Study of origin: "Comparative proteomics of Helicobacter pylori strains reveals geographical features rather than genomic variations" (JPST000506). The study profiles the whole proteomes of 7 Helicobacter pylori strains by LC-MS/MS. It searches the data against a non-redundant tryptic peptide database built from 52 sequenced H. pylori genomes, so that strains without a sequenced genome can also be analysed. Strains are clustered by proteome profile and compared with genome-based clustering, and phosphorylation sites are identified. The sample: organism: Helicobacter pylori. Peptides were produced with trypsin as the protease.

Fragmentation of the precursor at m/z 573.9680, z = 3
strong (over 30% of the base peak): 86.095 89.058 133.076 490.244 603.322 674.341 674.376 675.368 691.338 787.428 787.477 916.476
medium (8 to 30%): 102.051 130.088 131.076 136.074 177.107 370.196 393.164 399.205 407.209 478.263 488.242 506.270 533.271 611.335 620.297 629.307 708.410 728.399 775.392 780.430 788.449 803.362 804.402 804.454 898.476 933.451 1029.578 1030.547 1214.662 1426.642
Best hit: SAYALNALELALN(deam)DLK, 0.75
Precursor neutral mass: 1718.882 Da
Assignments: 86.10 imm. L/I | 130.09 y1-NH3 | 136.07 imm. Y | 478.26 a5 | 488.24 b5-H2O | 490.24 y4 | 506.27 b5 | 620.30 b6 | 674.38 y6 | 691.34 b7 | 898.48 y8-H2O | 933.45 b9 | 1029.58 y9 | 1214.66 y11